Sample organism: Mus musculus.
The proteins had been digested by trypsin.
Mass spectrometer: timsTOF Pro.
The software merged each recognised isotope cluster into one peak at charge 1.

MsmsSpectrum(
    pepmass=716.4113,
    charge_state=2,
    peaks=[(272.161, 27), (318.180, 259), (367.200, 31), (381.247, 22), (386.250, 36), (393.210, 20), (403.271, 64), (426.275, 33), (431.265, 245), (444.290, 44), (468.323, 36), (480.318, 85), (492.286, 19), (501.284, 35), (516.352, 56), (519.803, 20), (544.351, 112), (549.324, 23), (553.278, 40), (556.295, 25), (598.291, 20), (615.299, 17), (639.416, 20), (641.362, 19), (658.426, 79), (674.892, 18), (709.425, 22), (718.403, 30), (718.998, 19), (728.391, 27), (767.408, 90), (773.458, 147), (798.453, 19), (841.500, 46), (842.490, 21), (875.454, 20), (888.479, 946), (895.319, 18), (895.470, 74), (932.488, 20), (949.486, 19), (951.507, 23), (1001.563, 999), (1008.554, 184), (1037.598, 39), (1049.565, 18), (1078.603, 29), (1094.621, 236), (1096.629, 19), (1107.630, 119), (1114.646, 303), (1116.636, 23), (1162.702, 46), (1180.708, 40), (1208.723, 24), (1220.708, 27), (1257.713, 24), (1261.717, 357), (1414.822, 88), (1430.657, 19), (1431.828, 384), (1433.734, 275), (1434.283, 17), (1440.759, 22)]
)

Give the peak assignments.
444.29 is y4, 658.43 is y5 +K[hydroxyisobutyryl], 773.46 is y6 +D, 888.48 is y7 +D, 1001.56 is y8 +I, 501.28 is y8(2+), 1114.65 is y9 +I, 1261.72 is y10 +F, 318.18 is b3 +GLF, 431.27 is b4 +I, 544.35 is b5 +I, 1257.71 is b11, 492.29 is y8-18(2+), 1096.63 is y9-18, 641.36 is b6-18, 403.27 is a4, 516.35 is a5, 1431.83 is precursor, 272.16 is K[hydroxyisobutyryl]G internal

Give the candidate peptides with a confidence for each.
GLFIIDDK[hydroxyisobutyryl]GVLR, 90%

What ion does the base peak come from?
The peak at m/z 1001.563 comes from y8, that is, the last 8 residues (IDDKGVLR), charge 1+.